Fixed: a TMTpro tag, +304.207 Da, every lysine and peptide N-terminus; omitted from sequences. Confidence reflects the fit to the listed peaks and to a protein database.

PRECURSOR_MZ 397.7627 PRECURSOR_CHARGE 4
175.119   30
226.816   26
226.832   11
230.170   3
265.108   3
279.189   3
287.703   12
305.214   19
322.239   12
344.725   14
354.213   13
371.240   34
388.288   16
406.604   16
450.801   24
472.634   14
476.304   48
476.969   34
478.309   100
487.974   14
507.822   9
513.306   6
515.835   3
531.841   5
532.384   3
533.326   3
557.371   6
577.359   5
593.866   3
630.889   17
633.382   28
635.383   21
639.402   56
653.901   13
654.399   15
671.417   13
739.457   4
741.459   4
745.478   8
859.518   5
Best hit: LRNPKPVR
Chance of being right: 95%
Mods: only the fixed ones
Molecular formula: C59[13C]14H128N18[15N]4O16
Theoretical neutral mass: 1587.0230 Da
Error: -0.8 ppm
Share of listed intensity explained: 30%
Backbone bonds with an ion: 4 of 7
Precursor neutral mass: 1587.022 Da
Residues the ladder does not order: L1-R2, P4-K5, P6-V7
Explained peaks: {"y1 +R": 175.119, "y3 +PV": 371.240, "y5^2 +PK": 450.801, "y6^2 +N": 507.822, "b2^2 +LR": 287.703, "b3^2 +N": 344.725, "b5^3 +PK": 406.604, "y3-17": 354.213, "y7-17^2": 577.359, "b2-17": 557.371, "b2-17^2": 279.189, "b3-17": 671.417, "NPKP internal": 741.459, "tag ion": 305.214}

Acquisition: The proteins underwent trypsin digestion. Spectra were acquired on Orbitrap Fusion Lumos.